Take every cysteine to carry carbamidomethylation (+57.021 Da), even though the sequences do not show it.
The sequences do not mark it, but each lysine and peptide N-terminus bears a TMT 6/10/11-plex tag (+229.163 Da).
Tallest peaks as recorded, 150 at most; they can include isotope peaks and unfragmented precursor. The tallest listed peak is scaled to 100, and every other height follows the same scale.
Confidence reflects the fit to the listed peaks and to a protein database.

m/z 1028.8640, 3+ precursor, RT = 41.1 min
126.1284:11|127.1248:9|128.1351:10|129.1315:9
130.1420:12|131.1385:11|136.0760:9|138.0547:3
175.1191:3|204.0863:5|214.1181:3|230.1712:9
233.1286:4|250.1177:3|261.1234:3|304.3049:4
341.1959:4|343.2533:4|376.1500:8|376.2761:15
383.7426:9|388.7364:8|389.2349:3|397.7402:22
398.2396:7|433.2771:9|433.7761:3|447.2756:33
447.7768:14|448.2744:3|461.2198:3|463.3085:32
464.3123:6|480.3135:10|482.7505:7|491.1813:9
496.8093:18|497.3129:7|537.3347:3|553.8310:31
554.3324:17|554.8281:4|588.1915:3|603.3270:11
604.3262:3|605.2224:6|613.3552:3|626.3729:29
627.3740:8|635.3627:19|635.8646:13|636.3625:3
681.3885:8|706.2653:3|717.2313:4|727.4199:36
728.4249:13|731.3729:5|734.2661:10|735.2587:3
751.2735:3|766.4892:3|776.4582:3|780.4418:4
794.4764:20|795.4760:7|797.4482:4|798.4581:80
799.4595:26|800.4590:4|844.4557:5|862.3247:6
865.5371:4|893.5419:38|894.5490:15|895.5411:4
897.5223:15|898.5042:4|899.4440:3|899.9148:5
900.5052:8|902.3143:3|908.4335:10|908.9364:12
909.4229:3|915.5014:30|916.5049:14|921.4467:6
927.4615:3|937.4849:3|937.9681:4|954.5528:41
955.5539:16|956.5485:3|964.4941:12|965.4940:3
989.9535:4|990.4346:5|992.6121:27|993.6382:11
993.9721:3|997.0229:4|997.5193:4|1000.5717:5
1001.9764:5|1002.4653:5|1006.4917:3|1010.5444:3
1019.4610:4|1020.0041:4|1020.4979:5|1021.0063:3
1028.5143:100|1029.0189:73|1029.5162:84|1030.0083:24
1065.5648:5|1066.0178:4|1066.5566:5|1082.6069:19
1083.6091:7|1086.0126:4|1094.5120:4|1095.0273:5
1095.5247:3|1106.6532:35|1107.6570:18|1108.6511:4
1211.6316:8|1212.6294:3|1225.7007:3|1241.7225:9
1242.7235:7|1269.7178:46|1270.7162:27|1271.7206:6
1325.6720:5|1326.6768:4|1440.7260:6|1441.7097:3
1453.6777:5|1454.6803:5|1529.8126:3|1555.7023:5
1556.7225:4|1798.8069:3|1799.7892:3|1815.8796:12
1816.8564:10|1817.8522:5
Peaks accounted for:
  126.1284 tag reporter
  127.1248 tag reporter
  128.1351 tag reporter
  129.1315 tag reporter
  130.1420 tag reporter
  131.1385 tag reporter
  136.0760 immonium Y
  214.1181 internal VN
  230.1712 cleaved tag
  233.1286 internal YP-CO
  261.1234 internal YP
  341.1959 b5^2
  343.2533 b1
  376.1500 internal PYD
  376.2761 y1
  388.7364 b6-H2O^2
  389.2349 b6-H2O^2+i
  397.7402 b6^2
  398.2396 b6^2+i
  447.2756 b7^2
  447.7768 b7^2+i
  448.2744 b7^2+2i
  463.3085 y2
  464.3123 y2+i
  480.3135 b2
  491.1813 internal PYDD
  496.8093 b8^2
  497.3129 b8^2+i
  537.3347 b3
  553.8310 b9^2
  554.3324 b9^2+i
  605.2224 internal PYDDN
  626.3729 y3
  627.3740 y3+i
  635.3627 b10^2
  635.8646 b10^2+i
  636.3625 b10^2+2i
  681.3885 b5
  727.4199 y4
  728.4249 y4+i
  734.2661 internal PYDDNE
  776.4582 b6-H2O
  780.4418 y5-H2O
  794.4764 b6
  795.4760 b6+i
  798.4581 y5
  799.4595 y5+i
  800.4590 y5+2i
  893.5419 b7
  894.5490 b7+i
  897.5223 y6
  899.9148 y14-NH3^2
  908.4335 y14^2
  908.9364 y14^2+i
  954.5528 y7
  955.5539 y7+i
  992.6121 b8
  1066.0178 b17^2
  1082.6069 y8
  1083.6091 y8+i
  1086.0126 b18-NH3^2
  1106.6532 b9
  1107.6570 b9+i
  1108.6511 b9+2i
  1241.7225 a10
  1242.7235 a10+i
  1269.7178 b10
  1270.7162 b10+i
  1271.7206 b10+2i
  1440.7260 y11
  1815.8796 y14
Proposed peptides:
* LHGGSLVVNYPYDDNEQGVATYSK (very strong, 99%)
Formula: C132[13C]8H212N32[15N]2O44
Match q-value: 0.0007
Species: Rattus norvegicus
Observed mass: 3083.570 Da

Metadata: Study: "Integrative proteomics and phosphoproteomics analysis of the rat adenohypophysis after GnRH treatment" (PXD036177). Sample species: Rattus norvegicus. Experimental condition: material: adenohypophysis; multiplexed conditions: negative control and GnRH (gonadorelin) treated. The protease here was trypsin. MS/MS on Q Exactive HF, fragmentation by HCD.